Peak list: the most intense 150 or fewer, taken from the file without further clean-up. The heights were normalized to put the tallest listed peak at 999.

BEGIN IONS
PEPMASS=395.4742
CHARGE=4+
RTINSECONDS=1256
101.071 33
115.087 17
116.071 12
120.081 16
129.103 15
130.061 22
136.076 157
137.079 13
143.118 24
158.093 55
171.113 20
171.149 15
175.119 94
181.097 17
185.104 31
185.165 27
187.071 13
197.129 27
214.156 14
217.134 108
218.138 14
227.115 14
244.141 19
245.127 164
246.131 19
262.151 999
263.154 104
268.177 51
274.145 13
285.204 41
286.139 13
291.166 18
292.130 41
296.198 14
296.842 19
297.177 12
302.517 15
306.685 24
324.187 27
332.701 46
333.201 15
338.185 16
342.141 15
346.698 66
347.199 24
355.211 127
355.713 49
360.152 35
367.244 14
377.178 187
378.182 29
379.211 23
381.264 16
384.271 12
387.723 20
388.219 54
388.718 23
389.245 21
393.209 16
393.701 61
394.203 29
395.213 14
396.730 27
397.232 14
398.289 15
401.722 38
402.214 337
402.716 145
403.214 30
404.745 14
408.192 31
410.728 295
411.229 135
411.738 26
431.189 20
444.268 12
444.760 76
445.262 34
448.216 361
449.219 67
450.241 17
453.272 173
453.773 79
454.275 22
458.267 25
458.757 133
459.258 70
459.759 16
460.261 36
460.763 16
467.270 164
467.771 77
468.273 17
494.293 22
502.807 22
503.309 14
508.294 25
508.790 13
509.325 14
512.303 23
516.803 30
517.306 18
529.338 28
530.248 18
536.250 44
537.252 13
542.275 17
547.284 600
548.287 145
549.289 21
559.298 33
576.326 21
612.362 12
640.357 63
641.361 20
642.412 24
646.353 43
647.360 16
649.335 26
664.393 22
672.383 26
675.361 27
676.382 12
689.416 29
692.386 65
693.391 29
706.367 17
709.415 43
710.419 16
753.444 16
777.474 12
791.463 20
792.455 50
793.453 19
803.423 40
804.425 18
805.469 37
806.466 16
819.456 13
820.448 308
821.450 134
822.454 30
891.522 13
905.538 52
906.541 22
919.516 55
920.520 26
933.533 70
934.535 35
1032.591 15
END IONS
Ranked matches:
#1 KRPFYQIVVADSR: 0.99
Modified residues: none; Mass error: -0.1 ppm; Explained intensity: 73%; Bonds covered: 9 of 12; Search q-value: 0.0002; Species: Vibrio cholerae
Assigned peaks: immonium Q = 101.071, immonium F = 120.081, immonium Y = 136.076, immonium Y+i = 137.079, int. VA-CO = 143.118, y1-NH3 = 158.093, int. VA = 171.113, y1 = 175.119, int. AD = 187.071, y2-H2O = 244.141, y2-NH3 = 245.127, y2-NH3+i = 246.131, y2 = 262.151, y2+i = 263.154, b2-NH3 = 268.177, y5²⁺ = 274.145, b2 = 285.204, int. VAD = 286.139, int. YQ = 292.130, b5-NH3²⁺ = 338.185, b5²⁺ = 346.698, b5²⁺+i = 347.199, y3-NH3 = 360.152, y3 = 377.178, y3+i = 378.182, b6-H2O²⁺ = 401.722, b6-NH3²⁺ = 402.214, b6-NH3²⁺+i = 402.716, b6-NH3²⁺+2i = 403.214, int. PFY = 408.192, b6²⁺ = 410.728, b6²⁺+i = 411.229, y4-NH3 = 431.189, y4 = 448.216, y4+i = 449.219, b7-H2O²⁺ = 458.267, b7-NH3²⁺ = 458.757, b7-NH3²⁺+i = 459.258, b7-NH3²⁺+2i = 459.759, b7²⁺ = 467.270, b7²⁺+i = 467.771, b7²⁺+2i = 468.273, b8-NH3²⁺ = 508.294, b8-NH3²⁺+i = 508.790, b4-NH3 = 512.303, b8²⁺ = 516.803, b8²⁺+i = 517.306, int. PFYQ = 536.250, int. PFYQ+i = 537.252, y5 = 547.284, y5+i = 548.287, y5+2i = 549.289, y6 = 646.353, y6+i = 647.360, int. PFYQI = 649.335, a5 = 664.393, b5-NH3 = 675.361, b5 = 692.386, b5+i = 693.391, a6 = 792.455, a6+i = 793.453, b6-NH3 = 803.423, b6-NH3+i = 804.425, b6 = 820.448, b6+i = 821.450, b6+2i = 822.454, a7 = 905.538, a7+i = 906.541, b7 = 933.533, b7+i = 934.535, b8 = 1032.591

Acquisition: Origin (species): Vibrio cholerae O1 biovar El Tor str. N16961. Recorded for this sample: strain: N16961; material: membrane fraction; fraction: gel band 10. Digestion enzyme: trypsin. The instrument in this experiment was Orbitrap Fusion Lumos.